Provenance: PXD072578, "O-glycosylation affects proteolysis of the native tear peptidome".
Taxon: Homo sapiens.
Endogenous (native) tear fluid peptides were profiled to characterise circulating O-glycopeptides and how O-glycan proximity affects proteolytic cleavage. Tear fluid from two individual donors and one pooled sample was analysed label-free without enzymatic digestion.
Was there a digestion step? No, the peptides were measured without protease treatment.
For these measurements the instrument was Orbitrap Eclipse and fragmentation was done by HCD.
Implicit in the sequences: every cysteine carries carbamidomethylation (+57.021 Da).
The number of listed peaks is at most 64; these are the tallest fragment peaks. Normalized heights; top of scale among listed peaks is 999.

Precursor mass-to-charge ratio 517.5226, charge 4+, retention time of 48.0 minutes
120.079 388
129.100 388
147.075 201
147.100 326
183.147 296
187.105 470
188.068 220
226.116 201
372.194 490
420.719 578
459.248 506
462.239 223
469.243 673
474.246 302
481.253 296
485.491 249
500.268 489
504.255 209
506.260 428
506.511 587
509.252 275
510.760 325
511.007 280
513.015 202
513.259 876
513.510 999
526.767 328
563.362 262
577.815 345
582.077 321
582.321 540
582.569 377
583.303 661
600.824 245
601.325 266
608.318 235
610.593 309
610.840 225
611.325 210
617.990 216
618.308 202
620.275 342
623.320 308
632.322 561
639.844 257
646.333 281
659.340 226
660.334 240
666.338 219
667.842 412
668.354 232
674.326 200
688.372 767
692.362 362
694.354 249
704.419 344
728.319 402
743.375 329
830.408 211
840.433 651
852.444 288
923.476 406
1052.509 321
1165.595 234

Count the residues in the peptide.
Number of residues: 17.

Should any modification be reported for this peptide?
No, none.

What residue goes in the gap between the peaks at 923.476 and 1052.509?
The distance between the peaks is 129.033, which fits the residue mass of glutamate (E), 129.043.

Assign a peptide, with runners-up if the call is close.
KKCSTSPLLEACEFLRK
Estimated confidence: very high

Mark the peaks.
120.079 = imm(F); 129.100 = b2++; 459.248 = y11+++; 462.239 = y7++; 504.255 = b4; 513.015 = prec-H2O++++; 513.259 = prec-NH3++++; 513.510 = prec-NH3++++ iso1; 526.767 = y8++; 563.362 = y4; 583.303 = y9++; 608.318 = b11++; 639.844 = y10++; 674.326 = b6-H2O; 688.372 = y11++; 852.444 = y6; 923.476 = y7; 1052.509 = y8; 1165.595 = y9

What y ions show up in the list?
y4, y6, y7, y8, y9, y10 and y11.